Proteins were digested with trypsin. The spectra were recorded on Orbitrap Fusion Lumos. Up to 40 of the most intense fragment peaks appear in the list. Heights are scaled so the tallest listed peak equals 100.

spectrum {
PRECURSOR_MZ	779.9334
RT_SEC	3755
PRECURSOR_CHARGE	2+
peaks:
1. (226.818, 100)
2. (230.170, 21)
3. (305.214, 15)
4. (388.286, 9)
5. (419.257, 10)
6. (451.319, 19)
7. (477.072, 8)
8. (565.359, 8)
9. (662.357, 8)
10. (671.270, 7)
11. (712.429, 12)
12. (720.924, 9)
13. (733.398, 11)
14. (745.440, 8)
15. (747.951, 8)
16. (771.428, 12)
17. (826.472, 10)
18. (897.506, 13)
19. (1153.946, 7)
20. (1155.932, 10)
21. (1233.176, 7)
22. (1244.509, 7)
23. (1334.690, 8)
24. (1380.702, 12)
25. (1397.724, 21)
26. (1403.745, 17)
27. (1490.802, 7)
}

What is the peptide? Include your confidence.
1) (+304.21)-NGWANFNK(+304.21) | very strong

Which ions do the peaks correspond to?
tag ion	305.214
b1	419.257
y1	451.319
y2	565.359
b3	662.357
y3	712.429
b4	733.398
y4	826.472
y5	897.506

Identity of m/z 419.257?
For m/z 419.257, the assignment is b1: the first residue (N), charge 1+.